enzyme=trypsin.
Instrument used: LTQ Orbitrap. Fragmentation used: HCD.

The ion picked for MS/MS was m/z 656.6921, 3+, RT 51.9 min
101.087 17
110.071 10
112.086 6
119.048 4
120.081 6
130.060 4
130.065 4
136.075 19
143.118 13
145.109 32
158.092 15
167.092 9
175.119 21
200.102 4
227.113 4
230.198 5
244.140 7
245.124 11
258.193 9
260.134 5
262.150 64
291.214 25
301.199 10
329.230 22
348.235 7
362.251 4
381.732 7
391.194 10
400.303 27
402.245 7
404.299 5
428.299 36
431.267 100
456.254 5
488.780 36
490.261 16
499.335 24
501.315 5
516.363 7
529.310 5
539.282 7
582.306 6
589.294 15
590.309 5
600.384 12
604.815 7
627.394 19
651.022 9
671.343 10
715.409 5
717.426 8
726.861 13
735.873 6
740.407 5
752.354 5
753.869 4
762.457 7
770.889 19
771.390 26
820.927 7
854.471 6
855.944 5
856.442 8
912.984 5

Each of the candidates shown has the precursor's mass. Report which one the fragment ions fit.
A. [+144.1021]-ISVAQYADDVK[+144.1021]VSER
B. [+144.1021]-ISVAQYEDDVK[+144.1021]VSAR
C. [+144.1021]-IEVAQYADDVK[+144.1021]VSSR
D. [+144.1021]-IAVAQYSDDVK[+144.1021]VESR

The answer is [+144.1021]-IAVAQYSDDVK[+144.1021]VESR, option D. b and y ions matched to peaks: 9 for A, 3 for B, 4 for C and 16 for D.

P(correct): 99%
Ions assigned: 112.09 Imm-R-NH3, 136.08 Imm-Y, 145.11 whole tag, 158.09 y1-NH3, 175.12 y1, 200.10 int(AQ), 230.20 a1, 244.14 y2-H2O, 245.12 y2-NH3, 258.19 b1, 262.15 y2, 329.23 b2, 381.73 y5++, 391.19 y3, 400.30 a3, 428.30 b3, 431.27 y6++, 488.78 y7++, 490.26 y4, 499.34 b4, 501.32 int(K[+144.1021]VE), 600.38 int(VK[+144.1021]VE), 627.39 b5, 651.02 precursor-NH3+++, 671.34 y10++, 726.86 y11-NH3++, 762.46 y5, 770.89 y12++, 771.39 y12++ M+1, 855.94 y14++, 856.44 y14++ M+1